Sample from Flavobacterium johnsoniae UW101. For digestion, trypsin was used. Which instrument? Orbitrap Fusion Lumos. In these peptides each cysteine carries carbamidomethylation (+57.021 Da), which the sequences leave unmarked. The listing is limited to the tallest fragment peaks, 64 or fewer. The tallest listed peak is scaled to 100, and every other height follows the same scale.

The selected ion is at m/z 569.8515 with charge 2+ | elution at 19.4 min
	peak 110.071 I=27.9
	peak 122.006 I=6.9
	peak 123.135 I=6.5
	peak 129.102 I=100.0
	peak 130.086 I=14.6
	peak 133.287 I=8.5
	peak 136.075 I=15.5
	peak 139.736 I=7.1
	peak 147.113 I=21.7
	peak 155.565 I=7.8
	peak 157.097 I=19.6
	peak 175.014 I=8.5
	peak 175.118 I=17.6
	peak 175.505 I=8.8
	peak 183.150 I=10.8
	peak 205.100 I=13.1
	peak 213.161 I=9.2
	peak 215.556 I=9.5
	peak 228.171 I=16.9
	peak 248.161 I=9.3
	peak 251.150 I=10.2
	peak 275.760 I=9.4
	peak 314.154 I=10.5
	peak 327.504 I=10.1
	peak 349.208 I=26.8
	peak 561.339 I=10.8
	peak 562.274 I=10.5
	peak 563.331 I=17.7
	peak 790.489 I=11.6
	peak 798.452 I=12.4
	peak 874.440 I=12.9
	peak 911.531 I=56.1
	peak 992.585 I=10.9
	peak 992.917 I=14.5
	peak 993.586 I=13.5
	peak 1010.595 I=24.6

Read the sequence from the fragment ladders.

The neutral mass is 1137.688 Da for the 2+ precursor at m/z 569.8515.

y series from the C-terminal end, starting value H2O + H+ (19.018):
y1 147.113: +128.095 = K
y2 248.161: +101.048 = T
y3 349.208: +101.047 = T
y(n) 798.452: +449.244 = a gap, left open
y(n) 911.531: +113.079 = L/I
y(n) 1010.595: +99.064 = V
End of the y ladder to MH+: 128.10 = K

b-ion series, N-terminus onward, starting at 1.007 (a proton):
b2 228.171: +227.164 = tentatively K + V, order unknown
b(n) 790.489: +562.318 = a gap, left open
b(n) 992.585: +202.096 = tentatively A + M, or T + T, order unknown
From the final b ion to the full peptide (MH+, water subtracted): 128.10 = K

The steps fix KVL(449.244 Da)TTK, where a mass stands for residues that they leave open. L stands for leucine or isoleucine, which have the same mass.

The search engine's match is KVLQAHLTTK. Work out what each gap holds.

449.244: QAHL, 449.239 by calculation
The whole peptide comes to 1137.687 Da, against 1137.688 measured.

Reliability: 0.99
What each peak is: y1 (147.113) | y2 (248.161) | y3 (349.208) | y7 (798.452) | y8 (911.531) | y9 (1010.595) | b2 (228.171) | b7 (790.489) | b9 (992.585) | y1-H2O (129.102) | y1-NH3 (130.086) | y9-NH3 (993.586) | prec-NH3(2+) (561.339) | int VL (213.161) | int HL (251.150) | imm(H) (110.071)